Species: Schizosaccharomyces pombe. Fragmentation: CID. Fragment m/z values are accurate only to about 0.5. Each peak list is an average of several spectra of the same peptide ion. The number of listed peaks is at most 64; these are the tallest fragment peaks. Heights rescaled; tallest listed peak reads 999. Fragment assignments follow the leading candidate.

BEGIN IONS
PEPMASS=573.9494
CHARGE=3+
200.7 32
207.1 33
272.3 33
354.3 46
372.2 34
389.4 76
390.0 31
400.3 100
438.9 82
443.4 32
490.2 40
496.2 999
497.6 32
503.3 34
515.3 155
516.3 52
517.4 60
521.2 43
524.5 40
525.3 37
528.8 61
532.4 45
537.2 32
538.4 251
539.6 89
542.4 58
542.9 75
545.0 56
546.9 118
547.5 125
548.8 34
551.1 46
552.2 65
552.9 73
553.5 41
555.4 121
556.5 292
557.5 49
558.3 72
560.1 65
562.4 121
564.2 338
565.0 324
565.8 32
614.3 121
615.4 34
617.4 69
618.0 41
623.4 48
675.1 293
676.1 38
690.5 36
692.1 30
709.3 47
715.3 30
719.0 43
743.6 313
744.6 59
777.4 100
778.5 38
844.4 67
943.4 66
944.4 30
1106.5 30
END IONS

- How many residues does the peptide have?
  Residues: 14.

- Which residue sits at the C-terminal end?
  Arginine [R].

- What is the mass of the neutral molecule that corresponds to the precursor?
  With 1.00728 as the proton mass, (m/z − 1.00728) × 3 = 1718.826 Da.

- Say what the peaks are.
  272.3: y2
400.3: y3
515.3: y4
614.3: y5
777.4: y6
438.9: y7(2+)
503.3: y8(2+)
617.4: y10(2+)
675.1: y11(2+)
743.6: y12(2+)
496.2: y12(3+)
372.2: b3
715.3: b6
844.4: b7
943.4: b8
1106.5: b9
207.1: a2
516.3: y4 M+1
615.4: y5 M+1
778.5: y6 M+1
944.4: b8 M+1

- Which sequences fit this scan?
  SFHDVEEVYVDKPR
Match probability: 0.99
Lower-ranked matches: none

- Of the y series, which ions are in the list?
  y2, y3, y4, y5, y6, y7, y8, y10, y11 and y12.